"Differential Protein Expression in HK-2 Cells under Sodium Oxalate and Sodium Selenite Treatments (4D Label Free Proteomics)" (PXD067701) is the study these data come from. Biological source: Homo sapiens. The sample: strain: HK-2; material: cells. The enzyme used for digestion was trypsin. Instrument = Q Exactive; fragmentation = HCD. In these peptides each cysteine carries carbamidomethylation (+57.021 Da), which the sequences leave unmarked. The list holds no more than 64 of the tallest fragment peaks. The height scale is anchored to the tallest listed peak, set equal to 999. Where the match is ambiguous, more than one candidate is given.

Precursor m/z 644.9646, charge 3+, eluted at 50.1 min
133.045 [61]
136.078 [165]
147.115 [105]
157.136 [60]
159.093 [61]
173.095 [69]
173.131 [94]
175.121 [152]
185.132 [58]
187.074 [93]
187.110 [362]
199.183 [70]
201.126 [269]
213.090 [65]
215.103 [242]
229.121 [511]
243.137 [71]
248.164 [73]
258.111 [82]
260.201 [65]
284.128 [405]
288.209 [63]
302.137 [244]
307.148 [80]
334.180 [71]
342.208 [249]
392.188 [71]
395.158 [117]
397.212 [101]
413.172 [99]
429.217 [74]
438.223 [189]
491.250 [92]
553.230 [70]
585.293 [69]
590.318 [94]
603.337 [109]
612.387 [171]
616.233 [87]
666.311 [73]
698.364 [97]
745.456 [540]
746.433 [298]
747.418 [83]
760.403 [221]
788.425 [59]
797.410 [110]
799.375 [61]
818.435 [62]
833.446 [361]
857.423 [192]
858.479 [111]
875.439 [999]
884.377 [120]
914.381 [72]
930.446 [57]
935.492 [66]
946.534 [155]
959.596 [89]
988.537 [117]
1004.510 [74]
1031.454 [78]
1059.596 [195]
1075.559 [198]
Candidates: {"VLESTMVCVDNSEYMR": 0.90}
Modifications: only the fixed ones
Molecular formula: C79H129N21O29S3
Theoretical neutral mass: 1931.8427 Da
Explained intensity: 10%
Cleavages seen: 4 of 15
From protein: 26S proteasome non-ATPase regulatory subunit 4 (PSMD4, P55036)
Observed mass: 1931.872 Da
Matched peaks: 175.12 -> y_1, 914.38 -> y_7, 342.21 -> b_3, 760.40 -> b_7, 133.05 -> imm(C(cam)), 136.08 -> imm(Y)